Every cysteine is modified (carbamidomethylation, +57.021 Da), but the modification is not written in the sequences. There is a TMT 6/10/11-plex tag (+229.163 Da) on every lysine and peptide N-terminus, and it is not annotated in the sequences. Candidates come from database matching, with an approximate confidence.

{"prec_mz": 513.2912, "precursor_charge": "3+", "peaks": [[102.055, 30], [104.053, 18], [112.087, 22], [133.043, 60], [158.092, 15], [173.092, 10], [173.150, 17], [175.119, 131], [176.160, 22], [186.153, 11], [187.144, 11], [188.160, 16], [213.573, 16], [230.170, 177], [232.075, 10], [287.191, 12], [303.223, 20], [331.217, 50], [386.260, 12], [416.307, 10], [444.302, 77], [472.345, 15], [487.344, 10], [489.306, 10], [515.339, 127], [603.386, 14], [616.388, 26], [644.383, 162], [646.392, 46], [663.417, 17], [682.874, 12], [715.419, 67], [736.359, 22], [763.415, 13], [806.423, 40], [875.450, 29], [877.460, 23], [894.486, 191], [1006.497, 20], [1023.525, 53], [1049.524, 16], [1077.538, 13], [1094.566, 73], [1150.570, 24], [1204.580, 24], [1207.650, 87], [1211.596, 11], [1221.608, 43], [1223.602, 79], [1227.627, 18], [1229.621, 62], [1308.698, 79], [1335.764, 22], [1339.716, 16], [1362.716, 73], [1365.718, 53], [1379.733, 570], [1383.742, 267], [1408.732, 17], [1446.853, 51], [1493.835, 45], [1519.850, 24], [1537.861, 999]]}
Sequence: TLAEACMKR (99%)
Chemical formula: C59[13C]8H118N16[15N]2O18S2 | Bonds covered: 8 of 8 | Taxon: Homo sapiens | Precursor neutral mass: 1536.852 Da
Ion assignments: 102.055 (immonium E), 104.053 (immonium M), 112.087 (immonium R-NH3), 133.043 (immonium C(cam)), 158.092 (y1-NH3), 175.119 (y1), 230.170 (cleaved tag), 303.223 (a1), 331.217 (b1), 416.307 (a2), 444.302 (b2), 487.344 (a3), 515.339 (b3), 616.388 (a4), 644.383 (b4), 646.392 (y3-NH3), 663.417 (y3), 715.419 (b5), 806.423 (y4-NH3), 875.450 (b6), 877.460 (y5-NH3), 894.486 (y5), 1006.497 (b7), 1023.525 (y6), 1077.538 (y7-NH3), 1094.566 (y7), 1207.650 (y8), 1537.861 (precursor)

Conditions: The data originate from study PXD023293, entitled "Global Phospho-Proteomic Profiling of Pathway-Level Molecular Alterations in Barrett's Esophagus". Sample origin: Homo sapiens. Experimental condition: material: esophageal biopsy; multiplexed: Barrett's esophagus, paired adjacent normal and non-Barrett's control biopsies. The protease used was trypsin. The spectra were recorded on Q Exactive HF-X. These are deconvoluted peaks, so an ion of higher charge, the precursor included, can appear at its 1+ m/z.